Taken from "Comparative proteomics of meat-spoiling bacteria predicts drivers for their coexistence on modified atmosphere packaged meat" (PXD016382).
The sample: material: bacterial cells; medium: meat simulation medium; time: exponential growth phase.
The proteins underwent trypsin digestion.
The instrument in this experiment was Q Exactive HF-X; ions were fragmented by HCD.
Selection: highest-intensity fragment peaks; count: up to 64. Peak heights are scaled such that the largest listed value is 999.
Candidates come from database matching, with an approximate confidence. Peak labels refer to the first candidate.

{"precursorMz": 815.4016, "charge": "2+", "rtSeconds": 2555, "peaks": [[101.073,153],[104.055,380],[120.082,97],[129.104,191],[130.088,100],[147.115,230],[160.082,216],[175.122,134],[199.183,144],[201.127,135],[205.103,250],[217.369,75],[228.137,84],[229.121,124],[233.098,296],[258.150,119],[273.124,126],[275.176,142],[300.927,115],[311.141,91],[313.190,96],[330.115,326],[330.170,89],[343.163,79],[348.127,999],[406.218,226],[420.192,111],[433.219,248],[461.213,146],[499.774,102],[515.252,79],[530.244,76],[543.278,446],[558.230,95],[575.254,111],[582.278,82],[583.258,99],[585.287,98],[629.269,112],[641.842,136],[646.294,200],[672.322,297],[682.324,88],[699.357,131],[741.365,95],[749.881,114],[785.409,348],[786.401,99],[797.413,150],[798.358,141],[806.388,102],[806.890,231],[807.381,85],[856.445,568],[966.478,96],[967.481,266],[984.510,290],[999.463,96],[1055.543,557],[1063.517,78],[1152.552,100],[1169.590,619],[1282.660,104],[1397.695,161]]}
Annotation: 147.115 = y1 +K; 275.176 = y2 +Q; 406.218 = y3 +M; 543.278 = y4 +H; 672.322 = y5 +E; 785.409 = y6 +L; 856.445 = y7 +A; 984.510 = y8 +Q; 1055.543 = y9 +A; 1169.590 = y10 +N; 641.842 = y11 2+ +L; 1397.695 = y12 +D; 699.357 = y12 2+; 749.881 = y13 2+ +T; 233.098 = b2 +MT; 348.127 = b3 +D; 461.213 = b4 +L; 575.254 = b5 +N; 646.294 = b6 +A; 129.104 = y1-H2O; 130.088 = y1-NH3; 258.150 = y2-NH3; 967.481 = y8-NH3; 1152.552 = y10-NH3; 741.365 = y13-NH3 2+; 330.115 = b3-H2O; 558.230 = b5-NH3; 629.269 = b6-NH3; 205.103 = a2; 433.219 = a4; 806.388 = precursor-H2O 2+; 806.890 = precursor-NH3 2+; 201.127 = int. DL-CO; 228.137 = int. LN; 229.121 = int. DL; 313.190 = int. QAL; 330.170 = int. TDL; 343.163 = int. DLN; 101.073 = imm(Q); 104.055 = imm(M)
Sequence: MTDLNAQALEHMQK, 0.99
Mods: none
Formula: C67H112N20O23S2
Theoretical neutral mass: 1628.7651 Da
Mass error: +14.5 ppm
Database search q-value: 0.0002
Species: Brochothrix thermosphacta
Residues the ladder does not order: none